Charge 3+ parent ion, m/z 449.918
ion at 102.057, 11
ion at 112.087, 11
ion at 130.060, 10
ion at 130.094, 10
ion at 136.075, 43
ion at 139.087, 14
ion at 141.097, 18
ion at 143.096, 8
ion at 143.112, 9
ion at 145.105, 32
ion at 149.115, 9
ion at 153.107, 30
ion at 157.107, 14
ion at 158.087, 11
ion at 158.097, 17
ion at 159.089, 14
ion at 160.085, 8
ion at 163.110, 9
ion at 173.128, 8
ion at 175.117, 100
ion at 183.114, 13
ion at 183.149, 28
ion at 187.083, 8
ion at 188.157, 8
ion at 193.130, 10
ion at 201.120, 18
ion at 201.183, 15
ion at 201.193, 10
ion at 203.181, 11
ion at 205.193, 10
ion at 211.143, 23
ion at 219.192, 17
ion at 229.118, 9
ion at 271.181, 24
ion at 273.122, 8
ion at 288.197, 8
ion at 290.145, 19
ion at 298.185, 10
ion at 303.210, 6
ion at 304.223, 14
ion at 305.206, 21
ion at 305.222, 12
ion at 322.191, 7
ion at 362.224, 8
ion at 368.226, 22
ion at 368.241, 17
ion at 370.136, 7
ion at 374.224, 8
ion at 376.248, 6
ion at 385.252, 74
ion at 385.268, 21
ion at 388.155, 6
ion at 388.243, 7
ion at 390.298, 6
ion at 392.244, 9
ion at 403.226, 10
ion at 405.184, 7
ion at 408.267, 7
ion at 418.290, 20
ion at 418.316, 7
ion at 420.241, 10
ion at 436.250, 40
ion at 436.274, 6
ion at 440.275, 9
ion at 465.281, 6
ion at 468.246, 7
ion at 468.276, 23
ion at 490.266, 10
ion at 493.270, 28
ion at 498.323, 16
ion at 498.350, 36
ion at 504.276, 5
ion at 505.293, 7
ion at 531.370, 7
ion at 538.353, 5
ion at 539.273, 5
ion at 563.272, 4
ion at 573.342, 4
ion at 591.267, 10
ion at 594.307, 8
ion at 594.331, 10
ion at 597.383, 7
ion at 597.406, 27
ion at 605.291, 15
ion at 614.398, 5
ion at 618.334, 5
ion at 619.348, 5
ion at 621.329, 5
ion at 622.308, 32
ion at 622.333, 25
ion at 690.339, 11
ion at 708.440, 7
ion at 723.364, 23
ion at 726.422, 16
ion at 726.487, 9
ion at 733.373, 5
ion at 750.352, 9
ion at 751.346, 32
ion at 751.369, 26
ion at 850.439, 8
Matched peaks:
175.12 → y1 +R
288.20 → y2 +L
385.25 → y3 +P
193.13 → y3 2+
597.41 → y5 +VI
436.25 → b1 +[+304.2054]-M
493.27 → b2 +G
622.31 → b3 +E
751.35 → b4 +E
157.11 → y1-H2O
368.23 → y3-NH3
708.44 → y6-H2O
465.28 → a2
594.31 → a3
112.09 → immonium R-NH3
Plausible peptides:
1. [+304.2054]-MGEEVIPLR - very strong
Modifications: an iTRAQ 8-plex tag on the N-terminus; Molecular formula: C52[13C]7H102N15[15N]O17S; Explained intensity: 29%; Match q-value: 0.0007; From protein: La-related protein 7 (LARP7, A0ABI7YEZ7); Protein positions: 370-378

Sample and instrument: The sample material stems from Felis catus. Sample details: time: 7 days post-infection. Enzyme used for proteolysis: trypsin. Note that the instrument was TripleTOF 5600.